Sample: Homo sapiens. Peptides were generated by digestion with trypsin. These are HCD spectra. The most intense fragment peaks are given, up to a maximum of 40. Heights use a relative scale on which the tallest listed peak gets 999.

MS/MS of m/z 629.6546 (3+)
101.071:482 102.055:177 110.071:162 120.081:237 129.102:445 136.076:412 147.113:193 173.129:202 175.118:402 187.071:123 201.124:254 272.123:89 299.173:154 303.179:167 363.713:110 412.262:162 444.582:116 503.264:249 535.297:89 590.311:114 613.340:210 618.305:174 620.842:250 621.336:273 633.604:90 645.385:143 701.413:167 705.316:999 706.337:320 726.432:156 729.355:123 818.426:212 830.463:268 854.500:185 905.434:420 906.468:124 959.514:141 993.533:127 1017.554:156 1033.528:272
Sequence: [Acetyl]-KQISNLQQSISDAEQR (confident)
Theoretical neutral mass: 1885.9494 Da
Precursor error: -3.9 ppm
Backbone bonds with an ion: 10 of 15
Residues the ladder does not order: K1-Q2, S4-N5, S11-D12, A13-E14
Annotation: [(101.071, "immonium Q"), (102.055, "immonium E"), (175.118, "y_1+"), (299.173, "b_2+"), (303.179, "y_2+"), (363.713, "b_6++"), (412.262, "b_3+"), (503.264, "y_4+"), (535.297, "b_9++"), (613.340, "b_5+"), (705.316, "y_6+"), (726.432, "b_6+"), (729.355, "y_13-H2O++"), (905.434, "y_8+")]